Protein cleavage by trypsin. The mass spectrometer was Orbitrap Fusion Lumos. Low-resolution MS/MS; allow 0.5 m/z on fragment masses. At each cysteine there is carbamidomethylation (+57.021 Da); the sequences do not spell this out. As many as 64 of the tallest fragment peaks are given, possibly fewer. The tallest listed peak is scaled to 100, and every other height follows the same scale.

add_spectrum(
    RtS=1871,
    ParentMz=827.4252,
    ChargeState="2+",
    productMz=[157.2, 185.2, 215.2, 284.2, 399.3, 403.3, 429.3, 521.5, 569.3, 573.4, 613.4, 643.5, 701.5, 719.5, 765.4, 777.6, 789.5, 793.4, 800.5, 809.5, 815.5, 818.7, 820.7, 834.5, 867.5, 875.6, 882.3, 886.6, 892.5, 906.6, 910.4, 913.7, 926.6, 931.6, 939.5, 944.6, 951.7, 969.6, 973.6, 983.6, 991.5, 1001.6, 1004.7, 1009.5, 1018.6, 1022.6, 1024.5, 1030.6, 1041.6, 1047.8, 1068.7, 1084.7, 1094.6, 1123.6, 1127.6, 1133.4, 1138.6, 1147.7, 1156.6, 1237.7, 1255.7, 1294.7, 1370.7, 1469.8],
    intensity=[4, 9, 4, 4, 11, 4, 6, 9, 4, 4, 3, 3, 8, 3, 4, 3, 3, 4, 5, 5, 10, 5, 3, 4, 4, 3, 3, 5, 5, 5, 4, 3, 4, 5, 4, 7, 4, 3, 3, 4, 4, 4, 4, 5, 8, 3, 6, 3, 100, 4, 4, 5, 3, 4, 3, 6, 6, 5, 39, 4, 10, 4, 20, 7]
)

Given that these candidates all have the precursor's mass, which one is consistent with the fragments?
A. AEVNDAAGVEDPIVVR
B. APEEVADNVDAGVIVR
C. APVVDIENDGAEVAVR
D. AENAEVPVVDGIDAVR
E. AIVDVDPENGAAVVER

E, AIVDVDPENGAAVVER. Matched b and y ions: 2 for A, 0 for B, 2 for C, 2 for D and 15 for E.

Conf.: very strong
Fragment ions: 1041.6: y(10), 1156.6: y(11), 1370.7: y(13), 399.3: b(4), 815.5: y(8), 1255.7: y(12), 521.5: y(10)^2, 185.2: b(2), 701.5: y(7), 944.6: y(9), 1469.8: y(14), 1024.5: y(10)-NH3, 1138.6: y(11)-H2O, 403.3: y(3), 284.2: b(3), 573.4: y(5), 1237.7: y(12)-H2O, 613.4: b(6)